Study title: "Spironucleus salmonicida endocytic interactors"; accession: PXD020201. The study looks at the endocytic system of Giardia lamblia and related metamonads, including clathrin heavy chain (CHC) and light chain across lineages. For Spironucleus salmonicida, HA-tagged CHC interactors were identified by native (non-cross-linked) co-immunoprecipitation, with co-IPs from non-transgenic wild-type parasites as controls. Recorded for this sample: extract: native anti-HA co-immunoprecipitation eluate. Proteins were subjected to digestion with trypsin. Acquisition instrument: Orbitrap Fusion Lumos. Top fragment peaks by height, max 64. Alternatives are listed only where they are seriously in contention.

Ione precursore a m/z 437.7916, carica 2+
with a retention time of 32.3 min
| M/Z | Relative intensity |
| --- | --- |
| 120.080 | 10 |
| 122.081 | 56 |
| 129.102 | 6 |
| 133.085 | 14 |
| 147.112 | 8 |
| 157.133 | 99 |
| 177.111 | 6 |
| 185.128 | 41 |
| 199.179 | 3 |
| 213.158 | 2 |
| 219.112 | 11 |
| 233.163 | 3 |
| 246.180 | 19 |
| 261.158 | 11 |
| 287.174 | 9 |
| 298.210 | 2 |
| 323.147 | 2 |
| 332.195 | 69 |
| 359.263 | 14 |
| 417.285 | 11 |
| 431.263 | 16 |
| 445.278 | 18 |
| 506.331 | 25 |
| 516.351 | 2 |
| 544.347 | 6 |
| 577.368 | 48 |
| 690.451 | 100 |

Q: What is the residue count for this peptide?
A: Peptide length = 8 residues.

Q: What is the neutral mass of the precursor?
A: Subtract 1.00728 from the m/z and multiply the result by 2: 873.569 Da.

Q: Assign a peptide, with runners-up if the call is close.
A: AIIAFLVK
Confidence: 0.99
Not ruled out: none in contention

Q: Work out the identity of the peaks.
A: F immonium at 120.080, y_1-H2O at 129.102, y_1 at 147.112, a_2 at 157.133, b_2 at 185.128, int LV at 213.158, int AF at 219.112, int FL-CO at 233.163, y_2 at 246.180, int FL at 261.158, b_3 at 298.210, int IAF at 332.195, y_3 at 359.263, int AFLV at 431.263, int IIAF at 445.278, y_4 at 506.331, y_5 at 577.368, y_6 at 690.451

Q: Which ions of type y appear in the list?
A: y1, y2, y3, y4, y5 and y6.

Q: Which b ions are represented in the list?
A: b2 and b3.

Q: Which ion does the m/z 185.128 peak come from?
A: m/z 185.128 is due to b_2, that is, the first 2 residues (AI), charge 1+.